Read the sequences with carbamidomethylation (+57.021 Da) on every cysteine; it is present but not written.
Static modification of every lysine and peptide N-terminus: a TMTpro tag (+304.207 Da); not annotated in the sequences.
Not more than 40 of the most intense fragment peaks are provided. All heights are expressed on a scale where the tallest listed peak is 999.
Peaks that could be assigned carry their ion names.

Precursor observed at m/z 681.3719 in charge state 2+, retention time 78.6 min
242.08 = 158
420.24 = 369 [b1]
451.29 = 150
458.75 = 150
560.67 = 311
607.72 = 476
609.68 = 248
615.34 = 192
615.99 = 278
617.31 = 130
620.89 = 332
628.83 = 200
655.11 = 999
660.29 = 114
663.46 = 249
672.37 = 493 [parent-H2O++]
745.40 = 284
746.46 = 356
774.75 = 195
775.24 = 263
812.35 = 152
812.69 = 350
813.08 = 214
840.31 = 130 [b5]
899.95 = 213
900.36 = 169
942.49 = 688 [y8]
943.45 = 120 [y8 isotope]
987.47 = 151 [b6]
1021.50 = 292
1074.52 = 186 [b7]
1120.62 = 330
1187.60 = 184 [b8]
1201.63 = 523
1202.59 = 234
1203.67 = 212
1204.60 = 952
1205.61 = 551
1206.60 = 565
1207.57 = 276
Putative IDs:
  DSLGYFSLR (prob. 90%)
Chemical formula: C56[13C]7H97N13[15N]2O18
Calculated mass: 1360.7312 Da
Precursor mass error: -1.4 ppm
Matched intensity: 19%
Cleavages seen: 5 of 8
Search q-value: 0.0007
Protein: L-O-lysylphosphatidylglycerol synthase (KY5_2160, A0A291Q6K3)
Protein positions: 261-269
Taxon: Streptomyces formicae
Order not shown by the fragments: S2-Y5

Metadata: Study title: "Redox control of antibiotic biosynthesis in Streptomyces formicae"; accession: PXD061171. Organism(s): Streptomyces formicae. Digestion of the proteins employed trypsin. Setup: Orbitrap Eclipse, CID. Fragments were measured at unit resolution, so match them within 0.5 m/z.